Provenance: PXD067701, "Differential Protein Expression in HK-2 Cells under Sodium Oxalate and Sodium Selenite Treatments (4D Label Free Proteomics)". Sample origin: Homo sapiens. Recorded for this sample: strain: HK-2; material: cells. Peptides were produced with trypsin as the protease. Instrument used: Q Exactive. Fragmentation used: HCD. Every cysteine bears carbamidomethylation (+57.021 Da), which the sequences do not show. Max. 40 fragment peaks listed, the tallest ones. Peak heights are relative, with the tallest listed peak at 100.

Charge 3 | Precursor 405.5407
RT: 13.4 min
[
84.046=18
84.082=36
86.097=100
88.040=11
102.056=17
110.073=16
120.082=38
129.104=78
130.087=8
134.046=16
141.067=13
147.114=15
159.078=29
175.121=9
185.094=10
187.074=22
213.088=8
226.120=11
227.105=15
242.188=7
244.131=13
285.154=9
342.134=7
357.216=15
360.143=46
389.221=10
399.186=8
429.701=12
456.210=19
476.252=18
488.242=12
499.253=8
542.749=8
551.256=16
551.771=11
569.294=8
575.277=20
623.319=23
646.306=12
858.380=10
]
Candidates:
1) IKDPDASKPED 99%
Monoisotopic mass: 1213.5826 Da | Precursor error: +14.5 ppm | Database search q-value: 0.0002 | Protein: Calreticulin (CALR, P27797) | Location: 208-218 | Observed mass: 1213.600 Da | Cleavage: one end was not made by the enzyme
Fragment matches: {"84.046": "immonium E-H2O", "84.082": "immonium K-NH3", "86.097": "immonium L/I", "88.040": "immonium D", "102.056": "immonium E", "134.046": "y1", "242.188": "b2", "285.154": "b5^2", "342.134": "y3-H2O", "357.216": "b3", "360.143": "y3", "429.701": "y8^2", "456.210": "int KDPD", "488.242": "y4", "499.253": "int PDASK", "542.749": "y10-NH3^2", "551.256": "y10^2", "569.294": "b5", "575.277": "y5", "623.319": "b6-NH3", "646.306": "y6", "858.380": "y8"}